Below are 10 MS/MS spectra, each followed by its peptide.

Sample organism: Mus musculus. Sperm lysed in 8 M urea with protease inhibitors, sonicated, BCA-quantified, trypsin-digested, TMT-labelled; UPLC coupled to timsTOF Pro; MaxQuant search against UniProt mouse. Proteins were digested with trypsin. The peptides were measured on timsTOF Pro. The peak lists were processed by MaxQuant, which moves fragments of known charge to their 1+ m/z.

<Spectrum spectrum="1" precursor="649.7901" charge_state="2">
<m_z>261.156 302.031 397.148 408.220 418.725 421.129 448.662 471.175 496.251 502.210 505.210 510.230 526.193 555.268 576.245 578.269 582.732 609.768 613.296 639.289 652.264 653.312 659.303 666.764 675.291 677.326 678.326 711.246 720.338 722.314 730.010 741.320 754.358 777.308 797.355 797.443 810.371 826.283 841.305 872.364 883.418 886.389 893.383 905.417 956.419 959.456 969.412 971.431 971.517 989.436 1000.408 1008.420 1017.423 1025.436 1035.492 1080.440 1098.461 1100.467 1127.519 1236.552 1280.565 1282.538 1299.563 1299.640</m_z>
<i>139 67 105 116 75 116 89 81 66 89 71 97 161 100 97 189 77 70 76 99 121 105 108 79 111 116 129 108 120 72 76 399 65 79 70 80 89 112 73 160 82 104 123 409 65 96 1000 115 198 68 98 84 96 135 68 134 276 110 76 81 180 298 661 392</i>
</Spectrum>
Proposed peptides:
#1 TVEPMGEM[Oxidation]FNK	high
Modifications: oxidation on M8
Theoretical neutral mass: 1297.5683 Da
Share of listed intensity explained: 31%
Neutral mass: 1297.566 Da
Stretches of unproven order: T1-V2, G6-E7, N10-K11
Interpreted peaks:
* 969.412 = y8
* 905.417 = y8-CH4SO
* 741.320 = y6
* 1098.461 = y9
* 872.364 = y7
* 261.156 = y2
* 1080.440 = y9-H2O
* 408.220 = y3
* 677.326 = y6-CH4SO
* 555.268 = y4

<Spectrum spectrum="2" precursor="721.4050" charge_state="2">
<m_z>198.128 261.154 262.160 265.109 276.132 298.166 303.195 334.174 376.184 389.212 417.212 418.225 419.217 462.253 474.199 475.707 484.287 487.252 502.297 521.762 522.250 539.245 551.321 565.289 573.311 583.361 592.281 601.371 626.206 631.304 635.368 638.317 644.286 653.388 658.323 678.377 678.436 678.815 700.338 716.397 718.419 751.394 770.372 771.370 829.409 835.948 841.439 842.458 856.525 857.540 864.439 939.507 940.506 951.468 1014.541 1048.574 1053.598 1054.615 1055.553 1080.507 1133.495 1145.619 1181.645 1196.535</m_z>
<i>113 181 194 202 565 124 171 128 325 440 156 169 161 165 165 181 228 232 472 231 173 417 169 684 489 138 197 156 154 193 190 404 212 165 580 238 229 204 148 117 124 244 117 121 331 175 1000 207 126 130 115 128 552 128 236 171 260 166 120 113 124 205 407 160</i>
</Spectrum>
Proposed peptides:
#1 LFQLVYLFDVGK	high
Modifications: none
Theoretical neutral mass: 1440.8017 Da
Share of listed intensity explained: 38%
Neutral mass: 1440.795 Da
Stretches of unproven order: L1-F2, V10-K12
Interpreted peaks:
* 841.439 = y7
* 565.289 = y5
* 940.506 = y8
* 502.297 = b4
* 389.212 = b3
* 539.245 = internal YLFD
* 1181.645 = y10
* 376.184 = internal LFD
* 1053.598 = y9
* 678.377 = y6
* 484.287 = b4-H2O
* 261.154 = b2
* 303.195 = y3
* 418.225 = y4
* 601.371 = b5
* 583.361 = b5-H2O

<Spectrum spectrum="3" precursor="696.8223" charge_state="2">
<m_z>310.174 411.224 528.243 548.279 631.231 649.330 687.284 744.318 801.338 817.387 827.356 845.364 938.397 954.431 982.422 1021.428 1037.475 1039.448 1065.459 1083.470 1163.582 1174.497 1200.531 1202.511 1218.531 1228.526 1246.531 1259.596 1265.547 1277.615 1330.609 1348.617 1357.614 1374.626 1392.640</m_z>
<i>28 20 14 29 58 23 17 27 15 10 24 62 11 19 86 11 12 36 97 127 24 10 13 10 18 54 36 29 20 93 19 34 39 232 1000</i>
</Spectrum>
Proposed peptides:
#1 DDREDITHTYK	high
Modifications: none
Theoretical neutral mass: 1391.6317 Da
Share of listed intensity explained: 78%
Neutral mass: 1391.630 Da
Stretches of unproven order: D2-D5
Interpreted peaks:
* 1392.640 = parent
* 1083.470 = b9
* 1065.459 = b9-H2O
* 1277.615 = y10
* 982.422 = b8
* 845.364 = b7
* 631.231 = b5
* 1228.526 = b10-H2O
* 1246.531 = b10
* 548.279 = y4
* 1259.596 = y10-H2O
* 310.174 = y2
* 744.318 = b6
* 827.356 = b7-H2O
* 649.330 = y5
* 411.224 = y3
* 954.431 = a8
* 1218.531 = a10

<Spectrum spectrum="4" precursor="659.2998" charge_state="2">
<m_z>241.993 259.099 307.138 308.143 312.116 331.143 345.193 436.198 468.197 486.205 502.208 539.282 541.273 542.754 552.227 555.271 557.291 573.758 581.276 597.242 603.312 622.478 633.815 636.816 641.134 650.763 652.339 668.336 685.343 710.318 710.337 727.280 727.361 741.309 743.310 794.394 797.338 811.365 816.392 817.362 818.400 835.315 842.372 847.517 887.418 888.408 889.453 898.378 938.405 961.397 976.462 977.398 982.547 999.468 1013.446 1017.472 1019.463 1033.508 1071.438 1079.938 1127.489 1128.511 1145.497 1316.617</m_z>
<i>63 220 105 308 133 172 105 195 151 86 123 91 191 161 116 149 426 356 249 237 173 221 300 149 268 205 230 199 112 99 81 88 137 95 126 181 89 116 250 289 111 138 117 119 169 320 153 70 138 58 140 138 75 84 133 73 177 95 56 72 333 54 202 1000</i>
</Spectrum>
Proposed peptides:
#1 TAEEAMQHIC[Carbamidomethyl]K	high
Modifications: carbamidomethylation on C10
Theoretical neutral mass: 1316.5853 Da
Share of listed intensity explained: 17%
Neutral mass: 1316.585 Da
Stretches of unproven order: T1-A2, C10-K11
Interpreted peaks:
* 557.291 = y4
* 1127.489 = y9-H2O
* 816.392 = y6
* 1145.497 = y9
* 887.418 = y7
* 743.310 = b7-H2O
* 502.208 = b5
* 685.343 = y5
* 307.138 = y2
* 898.378 = b8

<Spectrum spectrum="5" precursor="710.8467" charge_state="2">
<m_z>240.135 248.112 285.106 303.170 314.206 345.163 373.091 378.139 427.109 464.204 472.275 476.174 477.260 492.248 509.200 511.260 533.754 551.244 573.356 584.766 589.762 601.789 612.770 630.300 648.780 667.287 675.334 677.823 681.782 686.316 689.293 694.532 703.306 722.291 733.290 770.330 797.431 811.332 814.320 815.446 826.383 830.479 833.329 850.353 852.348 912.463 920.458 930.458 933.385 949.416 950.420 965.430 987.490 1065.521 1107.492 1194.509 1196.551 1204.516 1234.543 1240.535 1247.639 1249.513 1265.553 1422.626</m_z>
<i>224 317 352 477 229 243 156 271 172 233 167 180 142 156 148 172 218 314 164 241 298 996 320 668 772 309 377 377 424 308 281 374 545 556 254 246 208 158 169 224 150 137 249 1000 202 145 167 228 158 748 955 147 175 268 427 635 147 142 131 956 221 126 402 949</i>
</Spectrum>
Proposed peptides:
#1 LLSGTVQEESSDR	high
Modifications: none
Theoretical neutral mass: 1419.6842 Da
Share of listed intensity explained: 20%
Neutral mass: 1419.679 Da
Stretches of unproven order: G4-T5, S10-R13
Interpreted peaks:
* 850.353 = y7
* 949.416 = y8
* 1194.509 = y11
* 722.291 = y6
* 1107.492 = y10
* 833.329 = y7-NH3
* 464.204 = y4
* 314.206 = b3
* 472.275 = b5

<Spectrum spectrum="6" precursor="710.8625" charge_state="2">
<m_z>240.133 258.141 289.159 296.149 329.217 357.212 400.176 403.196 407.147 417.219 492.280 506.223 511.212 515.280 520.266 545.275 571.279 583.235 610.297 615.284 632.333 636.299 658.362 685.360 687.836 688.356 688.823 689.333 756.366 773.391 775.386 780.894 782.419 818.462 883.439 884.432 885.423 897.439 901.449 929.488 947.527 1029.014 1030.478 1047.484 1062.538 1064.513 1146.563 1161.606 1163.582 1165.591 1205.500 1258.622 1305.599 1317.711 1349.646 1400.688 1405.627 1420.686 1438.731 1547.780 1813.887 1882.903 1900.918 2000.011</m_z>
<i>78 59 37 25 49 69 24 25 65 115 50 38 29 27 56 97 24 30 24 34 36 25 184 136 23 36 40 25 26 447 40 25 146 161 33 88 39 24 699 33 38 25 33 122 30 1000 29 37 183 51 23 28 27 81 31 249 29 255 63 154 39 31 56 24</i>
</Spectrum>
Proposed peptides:
#1 ASVVYQDLQQGGR	high
Modifications: none
Theoretical neutral mass: 1419.7106 Da
Share of listed intensity explained: 59%
Neutral mass: 1419.710 Da
Stretches of unproven order: A1-V3, G11-R13
Interpreted peaks:
* 1064.513 = y9
* 901.449 = y8
* 773.391 = y7
* 658.362 = y6
* 1163.582 = y10
* 1047.484 = y9-NH3
* 417.219 = y4
* 545.275 = y5
* 884.432 = y8-NH3
* 240.133 = b3-H2O
* 357.212 = b4
* 258.141 = b3
* 520.266 = b5
* 492.280 = a5
* 329.217 = a4
* 506.223 = internal VYQD
* 289.159 = y3
* 883.439 = y8-H2O
* 1146.563 = y10-NH3
* 756.366 = y7-NH3

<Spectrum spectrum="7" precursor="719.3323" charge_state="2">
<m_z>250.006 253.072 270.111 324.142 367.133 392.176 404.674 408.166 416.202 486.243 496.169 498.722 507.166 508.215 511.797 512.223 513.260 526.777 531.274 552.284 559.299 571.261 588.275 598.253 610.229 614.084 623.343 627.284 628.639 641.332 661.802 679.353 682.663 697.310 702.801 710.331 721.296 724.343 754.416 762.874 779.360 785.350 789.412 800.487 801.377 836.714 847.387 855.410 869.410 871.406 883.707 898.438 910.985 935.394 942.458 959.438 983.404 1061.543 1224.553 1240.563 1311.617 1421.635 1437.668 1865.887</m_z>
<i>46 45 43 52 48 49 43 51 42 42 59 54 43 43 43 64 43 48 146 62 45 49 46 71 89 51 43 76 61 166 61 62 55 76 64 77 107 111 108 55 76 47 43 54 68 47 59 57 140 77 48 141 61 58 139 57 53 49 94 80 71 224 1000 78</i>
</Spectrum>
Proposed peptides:
#1 TDWHLAFTGM[Oxidation]SR	fairly high
Modifications: oxidation on M10
Theoretical neutral mass: 1436.6507 Da
Share of listed intensity explained: 10%
Neutral mass: 1436.650 Da
Stretches of unproven order: T1-H4, T8-R12
Interpreted peaks:
* 898.438 = y8
* 724.343 = b6
* 710.331 = parent-H2O++
* 871.406 = b7
* 697.310 = y6-NH3
* 785.350 = y7

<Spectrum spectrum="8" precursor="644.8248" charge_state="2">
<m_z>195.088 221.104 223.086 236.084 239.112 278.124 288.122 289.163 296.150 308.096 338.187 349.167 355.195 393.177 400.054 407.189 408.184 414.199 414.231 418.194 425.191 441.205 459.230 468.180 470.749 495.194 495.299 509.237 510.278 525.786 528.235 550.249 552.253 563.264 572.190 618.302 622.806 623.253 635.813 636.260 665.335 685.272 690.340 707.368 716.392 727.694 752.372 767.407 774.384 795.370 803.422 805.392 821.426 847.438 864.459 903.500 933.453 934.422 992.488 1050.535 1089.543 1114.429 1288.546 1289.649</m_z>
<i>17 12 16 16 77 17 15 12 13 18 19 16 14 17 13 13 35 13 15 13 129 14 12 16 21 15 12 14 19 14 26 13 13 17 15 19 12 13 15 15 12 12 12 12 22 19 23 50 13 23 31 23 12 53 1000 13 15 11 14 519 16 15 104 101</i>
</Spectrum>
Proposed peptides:
#1 THWPNTTIYR	fairly high
Modifications: none
Theoretical neutral mass: 1287.6360 Da
Share of listed intensity explained: 65%
Neutral mass: 1287.635 Da
Stretches of unproven order: T1-H2, N5-I8, Y9-R10
Interpreted peaks:
* 864.459 = y7
* 1050.535 = y8
* 425.191 = b3
* 239.112 = b2
* 847.438 = y7-NH3
* 767.407 = y6
* 338.187 = y2
* 933.453 = b8-H2O
* 635.813 = parent-H2O++
* 414.199 = internal PNTT
* 407.189 = b3-H2O
* 221.104 = b2-H2O

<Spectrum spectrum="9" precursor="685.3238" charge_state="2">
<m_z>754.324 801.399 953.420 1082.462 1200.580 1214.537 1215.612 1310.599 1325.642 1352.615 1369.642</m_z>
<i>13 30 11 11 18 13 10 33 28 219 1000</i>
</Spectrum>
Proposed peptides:
#1 RPYQAGQFC[Carbamidomethyl]SR	fairly high
Modifications: carbamidomethylation on C9
Theoretical neutral mass: 1368.6357 Da
Share of listed intensity explained: 76%
Neutral mass: 1368.633 Da
Stretches of unproven order: R1-Y3, Q4-A5, G6-Q7, F8-R11
Interpreted peaks:
* 1369.642 = parent
* 801.399 = b7
* 754.324 = y6
* 953.420 = y8

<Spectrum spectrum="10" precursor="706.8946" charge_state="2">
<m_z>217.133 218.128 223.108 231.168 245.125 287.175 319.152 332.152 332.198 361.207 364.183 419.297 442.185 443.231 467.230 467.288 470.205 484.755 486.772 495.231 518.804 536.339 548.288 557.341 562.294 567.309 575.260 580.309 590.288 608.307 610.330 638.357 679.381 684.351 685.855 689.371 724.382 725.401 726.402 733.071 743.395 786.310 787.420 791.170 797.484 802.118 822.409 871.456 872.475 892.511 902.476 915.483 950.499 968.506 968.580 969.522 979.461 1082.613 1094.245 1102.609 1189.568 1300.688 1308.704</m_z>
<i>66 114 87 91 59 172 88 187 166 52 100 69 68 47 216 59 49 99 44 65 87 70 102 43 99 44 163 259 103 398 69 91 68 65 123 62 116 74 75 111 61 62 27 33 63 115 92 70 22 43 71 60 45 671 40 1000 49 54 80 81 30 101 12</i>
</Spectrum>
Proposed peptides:
#1 IAFIPFSYLVDK	fairly high
Modifications: none
Theoretical neutral mass: 1411.7751 Da
Share of listed intensity explained: 17%
Neutral mass: 1411.775 Da
Stretches of unproven order: I1-F3, S7-L9, V10-K12
Interpreted peaks:
* 968.506 = y8
* 332.198 = b3
* 724.382 = y6
* 484.755 = y8++
* 871.456 = y7
* 361.207 = y3
* 950.499 = y8-H2O